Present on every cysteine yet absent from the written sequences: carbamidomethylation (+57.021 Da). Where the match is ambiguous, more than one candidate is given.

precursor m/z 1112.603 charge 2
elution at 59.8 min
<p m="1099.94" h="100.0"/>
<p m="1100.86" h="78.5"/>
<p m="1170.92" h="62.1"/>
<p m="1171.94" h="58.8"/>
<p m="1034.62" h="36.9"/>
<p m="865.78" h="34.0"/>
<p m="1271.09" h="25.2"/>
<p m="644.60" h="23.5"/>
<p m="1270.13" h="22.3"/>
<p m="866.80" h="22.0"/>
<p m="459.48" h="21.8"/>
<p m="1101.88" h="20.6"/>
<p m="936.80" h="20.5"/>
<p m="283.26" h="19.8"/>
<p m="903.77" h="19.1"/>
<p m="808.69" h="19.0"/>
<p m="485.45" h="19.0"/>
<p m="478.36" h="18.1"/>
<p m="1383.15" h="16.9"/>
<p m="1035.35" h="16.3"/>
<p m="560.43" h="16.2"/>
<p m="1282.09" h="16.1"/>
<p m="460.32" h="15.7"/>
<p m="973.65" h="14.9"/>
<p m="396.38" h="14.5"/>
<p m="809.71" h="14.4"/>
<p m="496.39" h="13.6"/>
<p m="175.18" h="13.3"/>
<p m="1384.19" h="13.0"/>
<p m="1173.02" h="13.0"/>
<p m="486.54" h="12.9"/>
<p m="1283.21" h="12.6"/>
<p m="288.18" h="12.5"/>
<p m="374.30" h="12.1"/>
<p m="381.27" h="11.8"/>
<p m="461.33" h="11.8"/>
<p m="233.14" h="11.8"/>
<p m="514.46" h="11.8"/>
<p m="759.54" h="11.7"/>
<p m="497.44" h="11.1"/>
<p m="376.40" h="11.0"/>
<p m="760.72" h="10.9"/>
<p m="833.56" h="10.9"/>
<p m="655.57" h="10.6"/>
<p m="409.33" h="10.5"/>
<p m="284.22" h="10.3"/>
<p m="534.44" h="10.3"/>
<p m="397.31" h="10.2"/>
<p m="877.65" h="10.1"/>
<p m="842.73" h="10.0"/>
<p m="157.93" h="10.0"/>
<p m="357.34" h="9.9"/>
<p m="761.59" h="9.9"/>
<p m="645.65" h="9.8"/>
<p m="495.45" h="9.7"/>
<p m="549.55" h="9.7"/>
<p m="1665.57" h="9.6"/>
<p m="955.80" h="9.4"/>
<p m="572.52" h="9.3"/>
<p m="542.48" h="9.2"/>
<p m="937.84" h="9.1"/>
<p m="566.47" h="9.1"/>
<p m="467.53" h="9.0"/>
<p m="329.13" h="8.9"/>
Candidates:
  AAVSGSSPGQLVAPVSGN[Deamidated]SLGVLR, probability 85%
  anything else, probability 15%
Theoretical neutral mass: 2223.1859 Da; Intensity explained: 36%; Cleavages seen: 9 of 23; Observed mass: 2223.191 Da; Order not fixed by the main ion series: A1-S7, P8-Q10, P14-V15, S16-G17, S19-L23
Peak labels:
<p m="1099.94" h="100.0"/> = y11
<p m="1100.86" h="78.5"/> = y11 iso1
<p m="1170.92" h="62.1"/> = y12
<p m="1171.94" h="58.8"/> = ?
<p m="1034.62" h="36.9"/> = ?
<p m="865.78" h="34.0"/> = ?
<p m="1271.09" h="25.2"/> = ?
<p m="644.60" h="23.5"/> = y6
<p m="1270.13" h="22.3"/> = y13
<p m="866.80" h="22.0"/> = ?
<p m="459.48" h="21.8"/> = ?
<p m="1101.88" h="20.6"/> = ?
<p m="936.80" h="20.5"/> = ?
<p m="283.26" h="19.8"/> = ?
<p m="903.77" h="19.1"/> = y9
<p m="808.69" h="19.0"/> = ?
<p m="485.45" h="19.0"/> = ?
<p m="478.36" h="18.1"/> = ?
<p m="1383.15" h="16.9"/> = y14
<p m="1035.35" h="16.3"/> = ?
<p m="560.43" h="16.2"/> = b7
<p m="1282.09" h="16.1"/> = ?
<p m="460.32" h="15.7"/> = ?
<p m="973.65" h="14.9"/> = ?
<p m="396.38" h="14.5"/> = ?
<p m="809.71" h="14.4"/> = ?
<p m="496.39" h="13.6"/> = ?
<p m="175.18" h="13.3"/> = y1
<p m="1384.19" h="13.0"/> = y14 iso1
<p m="1173.02" h="13.0"/> = ?
<p m="486.54" h="12.9"/> = ?
<p m="1283.21" h="12.6"/> = ?
<p m="288.18" h="12.5"/> = ?
<p m="374.30" h="12.1"/> = ?
<p m="381.27" h="11.8"/> = ?
<p m="461.33" h="11.8"/> = ?
<p m="233.14" h="11.8"/> = ?
<p m="514.46" h="11.8"/> = ?
<p m="759.54" h="11.7"/> = y7
<p m="497.44" h="11.1"/> = ?
<p m="376.40" h="11.0"/> = ?
<p m="760.72" h="10.9"/> = ?
<p m="833.56" h="10.9"/> = ?
<p m="655.57" h="10.6"/> = ?
<p m="409.33" h="10.5"/> = ?
<p m="284.22" h="10.3"/> = ?
<p m="534.44" h="10.3"/> = ?
<p m="397.31" h="10.2"/> = ?
<p m="877.65" h="10.1"/> = ?
<p m="842.73" h="10.0"/> = b10
<p m="157.93" h="10.0"/> = ?
<p m="357.34" h="9.9"/> = ?
<p m="761.59" h="9.9"/> = ?
<p m="645.65" h="9.8"/> = y6 iso1
<p m="495.45" h="9.7"/> = ?
<p m="549.55" h="9.7"/> = ?
<p m="1665.57" h="9.6"/> = ?
<p m="955.80" h="9.4"/> = b11
<p m="572.52" h="9.3"/> = ?
<p m="542.48" h="9.2"/> = b7-H2O
<p m="937.84" h="9.1"/> = ?
<p m="566.47" h="9.1"/> = ?
<p m="467.53" h="9.0"/> = ?
<p m="329.13" h="8.9"/> = ?

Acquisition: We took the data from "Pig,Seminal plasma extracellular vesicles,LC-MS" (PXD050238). Biological source: Sus scrofa domesticus. Sample conditions: strain: Yorkshire; material: seminal plasma extracellular vesicles; extract: ultracentrifugation-isolated vesicles, urea lysis, FASP trypsin digest. The enzyme used for digestion was trypsin. Fragmentation was carried out by HCD, with Orbitrap Fusion as the instrument. The fragment scans are low resolution (about ±0.5 m/z).